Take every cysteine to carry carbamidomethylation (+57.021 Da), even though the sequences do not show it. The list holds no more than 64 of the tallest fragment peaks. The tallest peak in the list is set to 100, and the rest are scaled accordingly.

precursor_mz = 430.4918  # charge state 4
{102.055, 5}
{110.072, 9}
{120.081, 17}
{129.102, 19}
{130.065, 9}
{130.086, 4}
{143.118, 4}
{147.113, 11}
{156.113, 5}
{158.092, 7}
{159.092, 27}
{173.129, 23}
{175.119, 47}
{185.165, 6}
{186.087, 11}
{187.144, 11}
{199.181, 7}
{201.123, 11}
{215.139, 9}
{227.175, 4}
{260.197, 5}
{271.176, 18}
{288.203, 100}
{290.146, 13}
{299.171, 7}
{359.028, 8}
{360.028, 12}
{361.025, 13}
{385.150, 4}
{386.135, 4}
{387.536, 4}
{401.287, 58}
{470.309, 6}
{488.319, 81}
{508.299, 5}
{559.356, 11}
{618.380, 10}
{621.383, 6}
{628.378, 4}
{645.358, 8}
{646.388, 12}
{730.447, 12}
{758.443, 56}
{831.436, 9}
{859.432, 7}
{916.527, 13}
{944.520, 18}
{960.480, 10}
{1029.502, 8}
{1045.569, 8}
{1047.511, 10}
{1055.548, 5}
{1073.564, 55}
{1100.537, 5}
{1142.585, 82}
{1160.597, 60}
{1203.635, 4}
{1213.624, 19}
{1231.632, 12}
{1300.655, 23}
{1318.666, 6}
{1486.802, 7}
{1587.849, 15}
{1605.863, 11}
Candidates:
  ITHRIHWESASLLR - 99%
Elemental formula: C77H123N25O20
Theoretical neutral mass: 1717.9376 Da
Precursor mass error: +0.3 ppm
Share of listed intensity explained: 80%
Cleavages seen: 12 of 13
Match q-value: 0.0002
Neutral mass: 1717.938 Da
Order taken from the database: H3-R4
Interpreted peaks:
175.119  y1
288.203  y2
401.287  y3
488.319  y4
559.356  y5
646.388  y6
1605.863  y13
215.139  b2
508.299  b4
621.383  b5
758.443  b6
944.520  b7
1073.564  b8
1160.597  b9
387.536  b9^3
1231.632  b10
1318.666  b11
158.092  y1-17
271.176  y2-17
470.309  y4-18
628.378  y6-18
1486.802  y12-18
1587.849  y13-18
1055.548  b8-18
1142.585  b9-18
1213.624  b10-18
1300.655  b11-18
187.144  a2
730.447  a6
916.527  a7
1045.569  a8
1203.635  a10
173.129  internal-SL-28
199.181  internal-LL-28
201.123  internal-SL
227.175  internal-LL
102.055  immonium E
110.072  immonium H
159.092  immonium W

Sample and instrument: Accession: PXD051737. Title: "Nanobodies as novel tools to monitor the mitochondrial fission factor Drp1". Sample source (organism): Homo sapiens. Conditions of this sample: strain: HEK293; material: cell lysate pull-down (bound fraction); extract: nanotrap immunoprecipitation. Digest: trypsin. The experiment used Q Exactive HF as its mass spectrometer. Fragments with a clear isotope pattern were recalculated as singly charged ions.